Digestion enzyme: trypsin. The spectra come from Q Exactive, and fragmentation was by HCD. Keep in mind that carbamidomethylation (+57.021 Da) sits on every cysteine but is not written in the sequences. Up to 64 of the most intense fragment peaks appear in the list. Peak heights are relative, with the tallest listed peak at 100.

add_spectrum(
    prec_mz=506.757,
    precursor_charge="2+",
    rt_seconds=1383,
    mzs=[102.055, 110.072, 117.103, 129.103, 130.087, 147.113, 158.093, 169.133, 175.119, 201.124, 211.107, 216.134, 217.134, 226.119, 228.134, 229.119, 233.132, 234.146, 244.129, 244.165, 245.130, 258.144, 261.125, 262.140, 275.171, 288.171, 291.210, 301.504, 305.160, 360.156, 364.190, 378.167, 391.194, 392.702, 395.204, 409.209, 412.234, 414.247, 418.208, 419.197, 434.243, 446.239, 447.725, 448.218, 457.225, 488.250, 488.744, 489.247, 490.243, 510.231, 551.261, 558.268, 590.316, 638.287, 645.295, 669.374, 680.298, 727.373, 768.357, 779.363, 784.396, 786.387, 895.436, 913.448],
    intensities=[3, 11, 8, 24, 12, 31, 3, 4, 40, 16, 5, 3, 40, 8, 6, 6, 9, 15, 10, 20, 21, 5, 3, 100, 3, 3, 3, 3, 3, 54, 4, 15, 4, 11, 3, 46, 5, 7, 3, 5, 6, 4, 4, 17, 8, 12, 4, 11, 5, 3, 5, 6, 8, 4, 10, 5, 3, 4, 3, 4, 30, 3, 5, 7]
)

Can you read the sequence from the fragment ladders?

The neutral mass calculated from the precursor m/z 506.757 and charge 2+ is 1011.499 Da.

y ladder from the C-terminus, baseline water + proton = 19.018:
y1 147.113: +128.095 = K
y2 234.146: +87.033 = S
y 590.316: +356.170 = a gap, left open
y 727.373: +137.057 = H
y 784.396: +57.023 = G
y 913.448: +129.052 = E
Step from the final y ion to the whole peptide (MH+): 99.06 = V

b series read N-terminus first; origin at a proton (1.007):
b2 229.119: +228.112 = tentatively D + L/I, or E + V, or M + P, order unknown
b 779.363: +550.244 = a gap, left open
The whole peptide (MH+ - H2O) lies 215.13 above the last b ion, matching tentatively K + S, order unknown

Together the steps give VEGH[356.170 Da]SK, with each open stretch written as its mass.

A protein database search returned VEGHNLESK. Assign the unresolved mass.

Gap 356.170 -> NLE (356.170)
The whole peptide comes to 1011.499 Da, against 1011.499 measured.

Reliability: 99%
Annotation:
m/z 147.113: y1
m/z 234.146: y2
m/z 590.316: y5
m/z 727.373: y6
m/z 364.190: y6^2
m/z 784.396: y7
m/z 392.702: y7^2
m/z 913.448: y8
m/z 457.225: y8^2
m/z 229.119: b2
m/z 779.363: b7
m/z 129.103: y1-18
m/z 130.087: y1-17
m/z 216.134: y2-18
m/z 895.436: y8-18
m/z 448.218: y8-18^2
m/z 211.107: b2-18
m/z 201.124: a2
m/z 258.144: a3
m/z 102.055: E immonium
m/z 110.072: H immonium